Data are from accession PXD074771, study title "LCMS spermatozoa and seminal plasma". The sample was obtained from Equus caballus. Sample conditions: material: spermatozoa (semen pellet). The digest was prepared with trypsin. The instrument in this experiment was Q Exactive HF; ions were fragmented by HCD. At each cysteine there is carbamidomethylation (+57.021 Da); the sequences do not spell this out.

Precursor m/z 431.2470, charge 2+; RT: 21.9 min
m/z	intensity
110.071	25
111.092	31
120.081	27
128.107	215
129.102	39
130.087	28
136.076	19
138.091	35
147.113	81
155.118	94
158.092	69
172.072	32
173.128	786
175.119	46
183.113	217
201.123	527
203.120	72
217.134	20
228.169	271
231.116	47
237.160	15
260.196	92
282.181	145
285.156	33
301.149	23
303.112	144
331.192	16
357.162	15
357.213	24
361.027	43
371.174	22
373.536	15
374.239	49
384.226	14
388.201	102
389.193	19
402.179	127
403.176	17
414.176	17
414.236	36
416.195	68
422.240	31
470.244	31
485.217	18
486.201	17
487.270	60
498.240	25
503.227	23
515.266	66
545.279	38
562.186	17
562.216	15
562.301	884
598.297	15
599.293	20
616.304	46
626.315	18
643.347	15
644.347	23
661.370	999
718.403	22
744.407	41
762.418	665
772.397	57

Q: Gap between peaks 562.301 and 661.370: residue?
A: Here the gap is 99.069, a match for valine (V) with its residue mass of 99.068.

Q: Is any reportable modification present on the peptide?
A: No.

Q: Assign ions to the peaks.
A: {"y1": 147.113, "y2": 260.196, "y3": 374.239, "y5": 562.301, "y6": 661.370, "y6^2+": 331.192, "y7": 762.418, "b2": 201.123, "y1-H2O": 129.102, "y1-NH3": 130.087, "y3-NH3": 357.213, "y4-NH3": 414.236, "y5-NH3": 545.279, "y6-NH3": 644.347, "y7-H2O": 744.407, "b2-H2O": 183.113, "b3-H2O": 282.181, "b5-H2O": 470.244, "a2": 173.128, "prec-H2O^2+": 422.240, "GN internal": 172.072, "VM-CO internal": 203.120, "VM internal": 231.116, "GNI internal": 285.156, "MGN internal": 303.112, "VMGN internal": 402.179, "MGNI internal": 416.195}

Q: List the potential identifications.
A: VTVMGNIK
How sure: 99%
Other contenders: none found

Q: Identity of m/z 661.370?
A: It is y6 at m/z 661.370: the last 6 residues (VMGNIK), charge 1+.